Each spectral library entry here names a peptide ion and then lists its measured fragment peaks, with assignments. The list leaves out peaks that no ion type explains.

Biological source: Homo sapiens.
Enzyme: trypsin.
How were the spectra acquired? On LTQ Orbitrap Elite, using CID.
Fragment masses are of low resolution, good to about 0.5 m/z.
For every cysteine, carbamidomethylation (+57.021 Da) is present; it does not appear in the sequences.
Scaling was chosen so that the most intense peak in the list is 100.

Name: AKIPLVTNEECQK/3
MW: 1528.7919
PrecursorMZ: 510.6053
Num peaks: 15
200.18 21 b2
362.42 18 b7 2+
404.30 17 y6 2+
410.14 12 b4 or b8-H2O 2+
419.37 9 b8 2+
454.75 100 y7 2+
483.84 46 b9 2+
523.31 27 b5
564.24 67 y4
609.49 50 y10 2+
622.39 77 b6
623.45 23 b6 isotope
666.04 31 y11 2+
723.47 14 b7
807.37 18 y6
P(correct): 99%

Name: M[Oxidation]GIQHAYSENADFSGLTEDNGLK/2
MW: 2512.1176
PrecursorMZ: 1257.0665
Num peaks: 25
431.26 9 y4
776.35 13 y7
817.41 11 b7
1033.46 37 b9 or y10
1034.50 44 y19 2+
1147.36 18 b10
1148.56 14 b10 isotope
1155.43 27 y21 2+
1163.65 20 y11-NH3
1180.59 66 y11
1181.69 33 y11 isotope
1218.58 16 b11
1295.66 11 y12
1333.60 31 b12
1334.67 26 b12 isotope
1366.75 19 y13
1367.72 11 y13 isotope
1480.66 100 y14 or b13
1609.66 17 y15
1696.88 33 y16
1737.85 12 b16
1859.85 28 y17
1860.82 25 y17 isotope
1930.93 25 y18
1931.90 18 y18 isotope
P(correct): 99%